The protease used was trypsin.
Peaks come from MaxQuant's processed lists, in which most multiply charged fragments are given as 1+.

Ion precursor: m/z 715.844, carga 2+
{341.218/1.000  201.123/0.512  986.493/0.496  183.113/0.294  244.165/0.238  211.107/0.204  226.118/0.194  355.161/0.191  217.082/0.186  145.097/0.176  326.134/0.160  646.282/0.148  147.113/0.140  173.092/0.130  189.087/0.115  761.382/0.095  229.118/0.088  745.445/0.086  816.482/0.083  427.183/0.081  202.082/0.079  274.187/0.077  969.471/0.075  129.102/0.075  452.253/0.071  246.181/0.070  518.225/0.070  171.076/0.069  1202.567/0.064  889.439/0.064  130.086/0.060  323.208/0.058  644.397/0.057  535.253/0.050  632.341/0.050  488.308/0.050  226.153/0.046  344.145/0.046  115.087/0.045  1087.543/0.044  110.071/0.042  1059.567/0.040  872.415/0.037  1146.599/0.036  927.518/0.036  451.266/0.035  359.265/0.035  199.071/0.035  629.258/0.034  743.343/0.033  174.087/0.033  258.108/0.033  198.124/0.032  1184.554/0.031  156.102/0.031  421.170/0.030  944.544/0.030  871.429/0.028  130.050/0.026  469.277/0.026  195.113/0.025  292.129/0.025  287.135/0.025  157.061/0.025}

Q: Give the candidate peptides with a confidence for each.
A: EVDTPQEYQPPK
Probability: 99%

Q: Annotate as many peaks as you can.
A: 129.102 is y1-H2O | 130.086 is y1-NH3 | 147.113 is y1 | 189.087 is int. DT-CO | 195.113 is int. PP | 198.124 is int. PQ-CO | 199.071 is int. DT-H2O | 201.123 is a2 | 211.107 is b2-H2O | 217.082 is int. DT | 226.118 is int. PQ | 226.153 is y2-H2O | 229.118 is b2 | 244.165 is y2 | 258.108 is int. QE | 292.129 is int. YQ | 323.208 is y3-H2O | 326.134 is b3-H2O | 341.218 is y3 | 344.145 is b3 | 355.161 is int. PQE | 421.170 is int. QEY | 427.183 is b4-H2O | 451.266 is y4-H2O | 452.253 is y4-NH3 | 469.277 is y4 | 518.225 is int. PQEY | 632.341 is y5 | 646.282 is int. PQEYQ | 761.382 is y6 | 871.429 is y7-H2O | 872.415 is y7-NH3 | 889.439 is y7 | 969.471 is y8-NH3 | 986.493 is y8 | 1087.543 is y9 | 1184.554 is y10-H2O | 1202.567 is y10